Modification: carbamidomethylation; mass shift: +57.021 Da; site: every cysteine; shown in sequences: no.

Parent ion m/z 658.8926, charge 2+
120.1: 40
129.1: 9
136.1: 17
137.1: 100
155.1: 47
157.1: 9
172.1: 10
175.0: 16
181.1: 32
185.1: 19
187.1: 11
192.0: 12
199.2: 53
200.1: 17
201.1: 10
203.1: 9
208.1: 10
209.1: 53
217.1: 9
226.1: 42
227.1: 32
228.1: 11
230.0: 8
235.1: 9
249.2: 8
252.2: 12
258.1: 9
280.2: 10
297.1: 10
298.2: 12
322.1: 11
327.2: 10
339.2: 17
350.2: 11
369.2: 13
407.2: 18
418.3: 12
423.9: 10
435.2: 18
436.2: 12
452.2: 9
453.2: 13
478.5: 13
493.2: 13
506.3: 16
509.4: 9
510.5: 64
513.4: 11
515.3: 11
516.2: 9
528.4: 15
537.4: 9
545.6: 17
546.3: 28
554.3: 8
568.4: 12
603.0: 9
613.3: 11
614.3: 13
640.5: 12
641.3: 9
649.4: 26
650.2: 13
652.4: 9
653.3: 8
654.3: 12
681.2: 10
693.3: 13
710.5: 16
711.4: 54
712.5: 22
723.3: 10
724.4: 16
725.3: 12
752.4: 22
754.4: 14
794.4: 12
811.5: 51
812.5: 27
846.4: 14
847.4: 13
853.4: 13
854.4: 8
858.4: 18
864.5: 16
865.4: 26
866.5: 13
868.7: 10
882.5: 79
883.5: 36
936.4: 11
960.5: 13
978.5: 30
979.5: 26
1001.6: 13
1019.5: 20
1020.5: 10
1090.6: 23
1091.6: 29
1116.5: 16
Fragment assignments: 137.1 = y1-H2O; 882.5 = y9; 510.5 = y10²⁺; 209.1 = b2-H2O or y2-NH3; 199.2 = a2; 811.5 = y8; 155.1 = y1; 226.1 = y2; 883.5 = y9 isotope; 978.5 = b10; 1091.6 = b11; 812.5 = y8 isotope; 865.4 = y9-NH3; 649.4 = y6-H2O; 1090.6 = y11; 1019.5 = y10; 435.2 = b4; 407.2 = a4; 339.2 = y3; 864.5 = b9; 506.3 = b5; 754.4 = y7; 453.2 = y4; 1001.6 = y10-H2O; 866.5 = y9-NH3 isotope; 960.5 = b10-H2O; 298.2 = b3; 794.4 = y8-NH3; 280.2 = b3-H2O; 1020.5 = y10 isotope; 208.1 = y2-H2O; 554.3 = y5
Candidate peptides:
1. LIAHAGSLTNLAK[Label:13C(6)15N(2)] (prob. 0.99)
PTMs: a heavy SILAC label on K13 | Calculated monoisotopic mass: 1315.7703 Da | Explained intensity: 49% | Bond coverage: 10 of 12 | Protein: Nucleolar protein 56 (NOP56, O00567) | Organism: Homo sapiens | Residues whose order the peaks leave open: S7-L8

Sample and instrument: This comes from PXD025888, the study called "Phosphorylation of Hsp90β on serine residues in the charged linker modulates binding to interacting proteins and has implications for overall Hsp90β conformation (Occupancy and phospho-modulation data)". The sample analysed here came from Homo sapiens. Instrument used: Orbitrap Fusion. The fragment scans are low resolution (about ±0.5 m/z).